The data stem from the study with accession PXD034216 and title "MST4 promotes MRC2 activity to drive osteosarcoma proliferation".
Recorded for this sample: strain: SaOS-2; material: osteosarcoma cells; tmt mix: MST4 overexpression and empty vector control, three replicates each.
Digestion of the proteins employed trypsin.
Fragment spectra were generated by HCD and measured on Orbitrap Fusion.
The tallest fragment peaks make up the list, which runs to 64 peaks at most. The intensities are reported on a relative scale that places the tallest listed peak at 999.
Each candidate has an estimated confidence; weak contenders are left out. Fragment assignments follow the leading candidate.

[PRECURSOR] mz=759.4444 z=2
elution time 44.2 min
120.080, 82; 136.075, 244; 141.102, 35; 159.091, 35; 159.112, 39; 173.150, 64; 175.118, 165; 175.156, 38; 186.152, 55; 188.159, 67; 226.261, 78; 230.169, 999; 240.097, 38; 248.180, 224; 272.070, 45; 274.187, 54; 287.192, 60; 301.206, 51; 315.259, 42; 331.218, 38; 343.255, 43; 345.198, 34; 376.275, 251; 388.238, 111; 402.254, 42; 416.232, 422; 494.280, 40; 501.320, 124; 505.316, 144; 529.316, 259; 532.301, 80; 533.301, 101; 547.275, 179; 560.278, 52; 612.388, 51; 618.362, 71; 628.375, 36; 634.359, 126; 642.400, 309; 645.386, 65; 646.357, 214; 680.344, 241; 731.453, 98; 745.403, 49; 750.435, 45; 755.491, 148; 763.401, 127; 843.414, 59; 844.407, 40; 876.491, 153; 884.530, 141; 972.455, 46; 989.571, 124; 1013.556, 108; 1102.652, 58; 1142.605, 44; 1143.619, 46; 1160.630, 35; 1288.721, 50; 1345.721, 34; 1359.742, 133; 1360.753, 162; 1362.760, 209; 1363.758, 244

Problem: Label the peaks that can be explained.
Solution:
- 230.169: whole tag
- 287.192: b1
- 376.275: y1
- 388.238: a2
- 416.232: b2
- 501.320: a3
- 505.316: y2
- 529.316: b3
- 634.359: y3
- 642.400: b4
- 750.435: prec-H2O 2+
- 755.491: b5
- 763.401: y4
- 876.491: y5
- 884.530: b6
- 989.571: y6
- 1013.556: b7
- 1102.652: y7
- 1142.605: b8

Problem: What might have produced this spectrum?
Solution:
#1 (+229.16)-GEILLEEEK(+229.16): very high

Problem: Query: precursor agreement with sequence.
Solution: The calculated m/z comes out at 759.4450, for an error of -0.8 ppm.